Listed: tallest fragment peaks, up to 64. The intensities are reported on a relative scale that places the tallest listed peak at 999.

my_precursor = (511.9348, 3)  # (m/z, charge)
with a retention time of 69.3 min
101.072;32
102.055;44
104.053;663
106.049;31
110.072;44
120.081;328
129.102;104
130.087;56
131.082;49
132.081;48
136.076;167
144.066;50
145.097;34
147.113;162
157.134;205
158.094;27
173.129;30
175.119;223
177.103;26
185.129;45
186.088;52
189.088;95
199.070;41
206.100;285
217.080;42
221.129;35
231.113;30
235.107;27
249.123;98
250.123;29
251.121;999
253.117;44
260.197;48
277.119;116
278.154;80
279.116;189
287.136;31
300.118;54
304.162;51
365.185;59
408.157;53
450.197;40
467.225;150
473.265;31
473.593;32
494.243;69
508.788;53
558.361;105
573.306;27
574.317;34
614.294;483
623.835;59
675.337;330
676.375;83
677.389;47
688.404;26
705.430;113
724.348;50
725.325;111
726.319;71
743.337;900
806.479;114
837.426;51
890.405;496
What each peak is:
ion	m/z
y1 +R	175.12
y2 +E	304.16
y8(2+)	473.27
y9(2+) +A	508.79
y10(2+) +E	573.31
y11(2+) +T	623.84
y12(2+) +C	675.34
b2 +AI	185.13
b9	890.41
y1-NH3	158.09
y2-NH3	287.14
a2	157.13
immonium E	102.06
immonium M	104.05
ID: AICTEAGLMALRER (almost certain)
Modifications: none; Calculated mass: 1532.7803 Da; Bonds covered: 8 of 13; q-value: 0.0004; Species: Mus musculus

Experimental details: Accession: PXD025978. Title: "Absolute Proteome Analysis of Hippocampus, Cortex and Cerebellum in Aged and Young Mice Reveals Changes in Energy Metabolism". The sample originates from Mus musculus. The sample: strain: C57BL/10J; extract: SDS lysate, MED FASP LysC and trypsin digest. The peptides come from proteins digested with trypsin. The measurements used Q Exactive HF as the mass spectrometer and HCD for fragmentation.